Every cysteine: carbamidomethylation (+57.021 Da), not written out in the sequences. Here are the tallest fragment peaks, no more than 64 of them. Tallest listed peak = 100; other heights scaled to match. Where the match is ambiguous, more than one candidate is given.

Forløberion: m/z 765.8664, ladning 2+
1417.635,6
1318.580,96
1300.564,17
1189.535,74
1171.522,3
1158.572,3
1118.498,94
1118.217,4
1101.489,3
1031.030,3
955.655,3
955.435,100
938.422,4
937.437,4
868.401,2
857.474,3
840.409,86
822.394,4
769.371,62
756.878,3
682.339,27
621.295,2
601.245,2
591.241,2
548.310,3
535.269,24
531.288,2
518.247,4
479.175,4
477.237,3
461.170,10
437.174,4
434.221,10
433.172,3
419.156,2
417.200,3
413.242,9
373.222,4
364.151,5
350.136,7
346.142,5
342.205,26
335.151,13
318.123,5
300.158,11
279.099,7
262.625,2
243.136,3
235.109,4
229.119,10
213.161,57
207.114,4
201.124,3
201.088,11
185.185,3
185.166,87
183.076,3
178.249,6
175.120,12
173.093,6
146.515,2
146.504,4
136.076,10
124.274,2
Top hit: LVEAYDASFTVCR
Posterior probability: 99%
Mods: only the fixed ones; Formula: C67H103N17O22S; Theoretical neutral mass: 1529.7184 Da; Share of listed intensity explained: 90%; Backbone bonds with an ion: 11 of 12; From protein: Putative aminopeptidase W07G4.4 (lap-2, Q27245); Location: 176-188; Precursor neutral mass: 1529.718 Da
Explained peaks: Y immonium (136.076), EA-CO internal (173.093), y1 (175.120), EA-H2O internal (183.076), a2 (185.166), EA internal (201.088), TV internal (201.124), AY-CO internal (207.114), b2 (213.161), VE internal (229.119), AY internal (235.109), YD internal (279.099), VEA internal (300.158), y2-NH3 (318.123), y2 (335.151), b3 (342.205), EAY-H2O internal (346.142), AYD internal (350.136), EAY internal (364.151), b4 (413.242), y3 (434.221), y4-NH3 (518.247), y4 (535.269), y5 (682.339), y6 (769.371), y7-H2O (822.394), y7 (840.409), y8 (955.435), y9 (1118.498), y10-H2O (1171.522), y10 (1189.535), y11-H2O (1300.564), y11 (1318.580)

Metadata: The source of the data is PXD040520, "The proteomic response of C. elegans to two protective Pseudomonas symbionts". Organism(s): Caenorhabditis elegans. The sample: material: whole body; genotype: wild type; treatment: Pseudomonas lurida MYb11; time: 12 h post L4 (young adult); medium: peptone-free medium plates. The protein sample was treated with trypsin for digestion. MS instrument: Orbitrap Fusion Lumos | fragmentation: HCD.